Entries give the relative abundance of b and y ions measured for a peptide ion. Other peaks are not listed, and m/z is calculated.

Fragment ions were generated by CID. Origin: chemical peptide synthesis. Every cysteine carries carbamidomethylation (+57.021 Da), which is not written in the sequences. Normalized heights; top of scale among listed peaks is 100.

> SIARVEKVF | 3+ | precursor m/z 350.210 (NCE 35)
201.123[9] = b2
424.753[100] = y7++
442.272[1] = b8++
481.295[3] = y8++

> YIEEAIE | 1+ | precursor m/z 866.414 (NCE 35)
406.197[3] = b3
461.224[4] = y4
535.240[7] = b4
590.267[10] = y5
606.277[53] = b5
719.361[100] = b6

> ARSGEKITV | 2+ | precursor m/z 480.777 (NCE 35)
186.603[5] = b4++
219.134[57] = y2
228.146[8] = b2
315.178[6] = b3
332.218[5] = y3
367.208[1] = y7++
372.199[68] = b4
422.238[100] = b8++
445.259[4] = y8++
460.313[4] = y4
501.242[20] = b5
629.337[54] = b6
646.377[1] = y6
733.409[7] = y7
742.421[98] = b7
843.468[2] = b8

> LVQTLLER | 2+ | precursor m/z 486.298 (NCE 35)
175.119[46] = y1
213.160[37] = b2
265.668[3] = y4++
304.162[25] = y2
316.192[54] = y5++
341.218[18] = b3
380.222[58] = y6++
417.246[51] = y3
429.756[13] = y7++
442.266[23] = b4
530.330[16] = y4
555.350[22] = b5
631.377[44] = y5
668.434[11] = b6
759.436[100] = y6
797.477[10] = b7
858.504[3] = y7

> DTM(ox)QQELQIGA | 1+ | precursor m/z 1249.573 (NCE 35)
620.234[1] = b5
749.277[4] = b6
862.361[12] = b7
990.420[20] = b8
1103.504[100] = b9
1160.525[14] = b10

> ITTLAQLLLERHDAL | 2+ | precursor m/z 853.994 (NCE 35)
316.187[3] = b3
427.230[3] = y7++
429.271[4] = b4
455.225[11] = y4
483.772[3] = y8++
500.308[4] = b5
540.314[5] = y9++
604.343[3] = y10++
611.326[50] = y5
626.885[9] = b11++
628.366[11] = b6
639.862[11] = y11++
695.414[17] = b12++
696.404[19] = y12++
740.369[53] = y6
741.451[40] = b7
746.928[31] = y13++
752.928[100] = b13++
788.446[81] = b14++
797.452[27] = y14++
966.537[47] = y8
967.619[22] = b9
1079.621[42] = y9
1096.661[5] = b10
1207.679[25] = y10
1252.762[35] = b11
1278.716[21] = y11
1389.821[6] = b12
1391.801[4] = y12
1492.848[2] = y13
1504.848[1] = b13